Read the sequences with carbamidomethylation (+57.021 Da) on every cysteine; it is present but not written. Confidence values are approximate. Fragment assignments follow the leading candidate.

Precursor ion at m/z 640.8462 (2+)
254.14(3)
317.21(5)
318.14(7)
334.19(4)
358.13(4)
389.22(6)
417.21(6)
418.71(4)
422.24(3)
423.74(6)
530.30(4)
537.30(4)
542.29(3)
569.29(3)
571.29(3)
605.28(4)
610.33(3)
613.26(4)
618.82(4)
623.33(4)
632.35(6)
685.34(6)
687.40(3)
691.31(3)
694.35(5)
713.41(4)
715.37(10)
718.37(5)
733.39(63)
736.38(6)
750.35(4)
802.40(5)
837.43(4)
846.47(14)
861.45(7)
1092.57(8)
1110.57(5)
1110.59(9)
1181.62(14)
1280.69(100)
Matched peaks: y3 317.21, y7 733.39, y8 846.47, y8^2 423.74, y10 1110.57, y11 1181.62, y7-H2O 715.37, y10-H2O 1092.57, b4-H2O 417.21, b5-H2O 530.30, p 1280.69
ID: VATYLPAPEGLK with a sodium ion in place of a proton (+21.982 Da); the site is not settled (confidence 40%)
Observed mass: 1279.678 Da

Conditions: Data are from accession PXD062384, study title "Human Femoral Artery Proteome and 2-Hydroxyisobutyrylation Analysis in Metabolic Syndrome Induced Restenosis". The origin of the sample is Homo sapiens. Enzymatic digestion was performed using trypsin. Instrument of acquisition: timsTOF Pro. Multiply charged fragments may be listed at their singly charged m/z, since the data were charge-deconvoluted.